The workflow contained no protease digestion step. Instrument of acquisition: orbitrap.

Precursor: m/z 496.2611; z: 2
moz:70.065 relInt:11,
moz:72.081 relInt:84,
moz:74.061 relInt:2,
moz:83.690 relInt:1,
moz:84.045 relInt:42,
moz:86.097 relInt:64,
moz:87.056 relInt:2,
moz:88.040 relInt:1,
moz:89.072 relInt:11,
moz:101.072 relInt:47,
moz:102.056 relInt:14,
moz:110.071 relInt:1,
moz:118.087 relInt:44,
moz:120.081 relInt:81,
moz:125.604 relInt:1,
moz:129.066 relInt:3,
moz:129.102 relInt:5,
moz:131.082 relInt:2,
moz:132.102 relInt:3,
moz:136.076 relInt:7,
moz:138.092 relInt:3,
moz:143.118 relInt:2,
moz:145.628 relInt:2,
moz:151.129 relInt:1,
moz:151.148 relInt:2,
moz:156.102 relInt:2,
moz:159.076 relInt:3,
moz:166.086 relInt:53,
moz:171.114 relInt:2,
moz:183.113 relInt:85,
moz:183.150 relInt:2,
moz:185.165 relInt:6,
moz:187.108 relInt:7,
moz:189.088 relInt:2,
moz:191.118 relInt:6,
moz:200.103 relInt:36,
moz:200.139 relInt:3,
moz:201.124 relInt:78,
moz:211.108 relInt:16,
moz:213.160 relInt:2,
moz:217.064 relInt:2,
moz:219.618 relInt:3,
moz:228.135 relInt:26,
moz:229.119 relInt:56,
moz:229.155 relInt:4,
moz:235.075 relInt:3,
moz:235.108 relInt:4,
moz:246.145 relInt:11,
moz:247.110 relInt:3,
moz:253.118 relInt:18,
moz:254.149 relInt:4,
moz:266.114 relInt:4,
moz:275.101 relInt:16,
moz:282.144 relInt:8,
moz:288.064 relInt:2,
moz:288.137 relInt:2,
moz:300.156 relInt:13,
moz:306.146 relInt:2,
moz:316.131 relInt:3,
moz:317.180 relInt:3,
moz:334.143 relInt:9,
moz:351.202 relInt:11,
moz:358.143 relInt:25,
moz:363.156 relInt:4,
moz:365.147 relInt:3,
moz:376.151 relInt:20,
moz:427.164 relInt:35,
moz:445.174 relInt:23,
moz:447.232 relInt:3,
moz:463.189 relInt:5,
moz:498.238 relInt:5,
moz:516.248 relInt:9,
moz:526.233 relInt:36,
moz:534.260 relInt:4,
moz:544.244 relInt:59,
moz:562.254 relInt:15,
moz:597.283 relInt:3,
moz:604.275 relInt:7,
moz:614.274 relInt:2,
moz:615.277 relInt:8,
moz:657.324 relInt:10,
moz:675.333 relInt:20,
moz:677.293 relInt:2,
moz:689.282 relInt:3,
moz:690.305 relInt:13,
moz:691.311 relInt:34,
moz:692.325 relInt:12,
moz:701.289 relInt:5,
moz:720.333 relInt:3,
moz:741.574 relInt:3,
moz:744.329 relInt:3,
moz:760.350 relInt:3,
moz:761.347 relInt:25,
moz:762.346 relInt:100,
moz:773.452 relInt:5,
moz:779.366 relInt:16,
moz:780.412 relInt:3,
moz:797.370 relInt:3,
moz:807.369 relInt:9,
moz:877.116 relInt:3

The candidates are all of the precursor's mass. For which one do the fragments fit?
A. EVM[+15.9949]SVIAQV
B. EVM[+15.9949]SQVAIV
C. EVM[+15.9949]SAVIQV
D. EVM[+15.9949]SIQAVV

A - EVM[+15.9949]SVIAQV. Count the b and y ions that match: 8 for A, 6 for B, 5 for C and 4 for D.

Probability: 0.99
Peak identities:
y1 118.087
y2 246.145
y3 317.180
b2 229.119
b3 376.151
b4 463.189
b5 562.254
b6 675.333
y2-H2O 228.135
y3-NH3 300.156
b2-H2O 211.108
b3-H2O 358.143
b4-H2O 445.174
b5-H2O 544.244
b6-H2O 657.324
a1 102.056
a2 201.124
a5 534.260
VM[+15.9949]S-H2O internal 316.131
VM[+15.9949]S internal 334.143
imm. V 72.081
imm. E-H2O 84.045
imm. L/I 86.097
imm. Q 101.072